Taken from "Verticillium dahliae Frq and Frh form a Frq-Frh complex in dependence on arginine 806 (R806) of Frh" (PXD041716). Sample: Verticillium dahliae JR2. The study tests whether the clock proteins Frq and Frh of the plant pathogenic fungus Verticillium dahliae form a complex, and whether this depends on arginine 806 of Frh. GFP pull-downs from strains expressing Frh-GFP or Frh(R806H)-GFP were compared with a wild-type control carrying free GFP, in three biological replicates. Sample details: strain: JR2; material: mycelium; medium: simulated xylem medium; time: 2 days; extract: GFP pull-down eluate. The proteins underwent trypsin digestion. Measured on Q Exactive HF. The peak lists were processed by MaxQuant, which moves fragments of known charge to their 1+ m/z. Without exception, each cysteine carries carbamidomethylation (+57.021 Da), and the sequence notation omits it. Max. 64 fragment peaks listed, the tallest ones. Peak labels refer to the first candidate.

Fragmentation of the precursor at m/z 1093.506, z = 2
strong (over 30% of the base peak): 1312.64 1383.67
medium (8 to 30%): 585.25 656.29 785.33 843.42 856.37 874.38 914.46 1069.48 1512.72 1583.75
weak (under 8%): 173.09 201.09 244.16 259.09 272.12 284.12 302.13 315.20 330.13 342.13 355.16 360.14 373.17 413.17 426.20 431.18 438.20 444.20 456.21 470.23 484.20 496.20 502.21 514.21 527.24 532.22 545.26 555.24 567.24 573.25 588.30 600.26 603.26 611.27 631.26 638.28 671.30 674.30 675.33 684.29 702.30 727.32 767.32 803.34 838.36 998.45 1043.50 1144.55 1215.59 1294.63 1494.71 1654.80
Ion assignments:
244.16  y2 +PK
315.20  y3 +A
588.30  y6 +GSE
675.33  y7 +S
843.42  y9 +PA
914.46  y10 +A
1043.50  y11 +E
1144.55  y12 +T
1215.59  y13 +A
1312.64  y14 +P
1383.67  y15 +A
1512.72  y16 +E
1583.75  y17 +A
1654.80  y18 +A
173.09  b2 +TA
302.13  b3 +E
431.18  b4 +E
532.22  b5 +T
603.26  b6 +A
674.30  b7 +A
803.34  b8 +E
874.38  b9 +A
1294.63  y14-H2O
1494.71  y16-H2O
284.12  b3-H2O
413.17  b4-H2O
514.21  b5-H2O
585.25  b6-H2O
656.29  b7-H2O
785.33  b8-H2O
856.37  b9-H2O
201.09  internal AE
259.09  internal EE
272.12  internal AAE
330.13  internal AEE
342.13  internal EET-H2O
360.14  internal EET
373.17  internal ETAA
470.23  internal PATEA
ID: TAEETAAEAPATEAPASGSEAPK
Probability: 99%
PTMs: none
Elemental formula: C90H144N24O39
Matched intensity: 80%
Bond coverage: 17 of 22
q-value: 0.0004
From protein: Meiotic expression up-regulated protein 6 PH domain-containing protein (BJF96_g829, A0AA44WS14)
Organism: Verticillium dahliae
Precursor neutral mass: 2184.997 Da